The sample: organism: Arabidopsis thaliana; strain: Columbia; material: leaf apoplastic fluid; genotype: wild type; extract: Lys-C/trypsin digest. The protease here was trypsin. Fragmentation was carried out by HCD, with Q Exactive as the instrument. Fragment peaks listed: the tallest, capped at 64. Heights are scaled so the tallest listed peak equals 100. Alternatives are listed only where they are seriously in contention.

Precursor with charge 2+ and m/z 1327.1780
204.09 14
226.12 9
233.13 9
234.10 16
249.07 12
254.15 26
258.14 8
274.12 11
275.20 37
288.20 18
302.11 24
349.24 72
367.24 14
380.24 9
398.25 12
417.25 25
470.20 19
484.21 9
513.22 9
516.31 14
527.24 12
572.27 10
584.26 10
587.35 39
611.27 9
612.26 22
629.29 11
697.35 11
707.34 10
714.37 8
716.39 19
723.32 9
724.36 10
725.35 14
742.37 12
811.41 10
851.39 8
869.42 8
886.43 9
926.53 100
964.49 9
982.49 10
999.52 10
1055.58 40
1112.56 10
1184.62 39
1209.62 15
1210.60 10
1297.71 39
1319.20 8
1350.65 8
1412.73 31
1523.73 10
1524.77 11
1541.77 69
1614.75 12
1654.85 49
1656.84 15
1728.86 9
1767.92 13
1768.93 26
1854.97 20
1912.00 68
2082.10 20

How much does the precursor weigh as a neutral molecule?
(m/z − 1.00728) × 2 = 2652.341 Da.

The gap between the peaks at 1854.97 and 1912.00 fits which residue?
The match is glycine (G): gap 57.03, residue mass 57.02.

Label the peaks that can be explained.
258.14 = internal-IGS, 288.20 = y2+, 417.25 = y3+, 516.31 = y4+, 572.27 = b6+, 587.35 = y5+, 611.27 = b7-H2O+, 612.26 = b7-NH3+, 629.29 = b7+, 714.37 = a8+, 716.39 = y6+, 724.36 = b8-H2O+, 725.35 = b8-NH3+, 742.37 = b8+, 886.43 = b10+, 926.53 = y8+, 982.49 = b11-NH3+, 999.52 = b11+, 1055.58 = y9+, 1184.62 = y10+, 1297.71 = y11+, 1412.73 = y12+, 1541.77 = y13+, 1654.85 = y14+, 1854.97 = y16+, 1912.00 = y17+, 2082.10 = y19+

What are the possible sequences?
LAGSNEGIGSLIEDLEEPLEAVELR (high, 99%)